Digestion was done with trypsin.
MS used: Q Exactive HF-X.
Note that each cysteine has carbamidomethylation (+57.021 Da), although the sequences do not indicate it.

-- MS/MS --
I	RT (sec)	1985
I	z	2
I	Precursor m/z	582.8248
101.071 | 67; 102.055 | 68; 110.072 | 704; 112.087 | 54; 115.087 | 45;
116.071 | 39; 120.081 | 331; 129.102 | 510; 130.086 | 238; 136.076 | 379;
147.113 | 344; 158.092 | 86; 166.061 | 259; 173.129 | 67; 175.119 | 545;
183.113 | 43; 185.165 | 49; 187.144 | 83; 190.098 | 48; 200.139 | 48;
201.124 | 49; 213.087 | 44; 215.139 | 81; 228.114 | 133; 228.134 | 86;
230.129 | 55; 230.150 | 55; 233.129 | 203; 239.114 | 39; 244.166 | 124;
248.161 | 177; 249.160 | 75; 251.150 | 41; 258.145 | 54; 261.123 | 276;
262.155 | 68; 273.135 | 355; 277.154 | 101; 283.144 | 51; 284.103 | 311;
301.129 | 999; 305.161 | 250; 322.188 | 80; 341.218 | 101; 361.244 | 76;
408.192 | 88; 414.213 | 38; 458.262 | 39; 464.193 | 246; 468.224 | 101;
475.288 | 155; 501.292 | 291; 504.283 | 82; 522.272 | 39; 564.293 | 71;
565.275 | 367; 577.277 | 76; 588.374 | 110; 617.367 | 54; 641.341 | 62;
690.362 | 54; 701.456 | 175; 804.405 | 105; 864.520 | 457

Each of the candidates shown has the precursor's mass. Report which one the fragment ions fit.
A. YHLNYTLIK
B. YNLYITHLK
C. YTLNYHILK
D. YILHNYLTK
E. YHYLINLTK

E, i.e. YHYLINLTK. Matched ions (b and y): 5 for A, 2 for B, 2 for C, 7 for D and 13 for E.

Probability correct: 0.99
Peak identities:
imm. H	110.07
y1-H2O	129.10
y1-NH3	130.09
imm. Y	136.08
y1	147.11
internal LT-CO	187.14
internal IN-CO	200.14
internal LT	215.14
internal IN	228.13
y2-H2O	230.15
y2	248.16
internal YL-CO	249.16
a2	273.14
internal YL	277.15
b2	301.13
internal LIN	341.22
y3	361.24
internal HYL	414.21
y4-NH3	458.26
b3	464.19
y4	475.29
y8^2	501.29
internal YLIN	504.28
b4	577.28
y5	588.37
b5	690.36
y6	701.46
b6	804.41
y7	864.52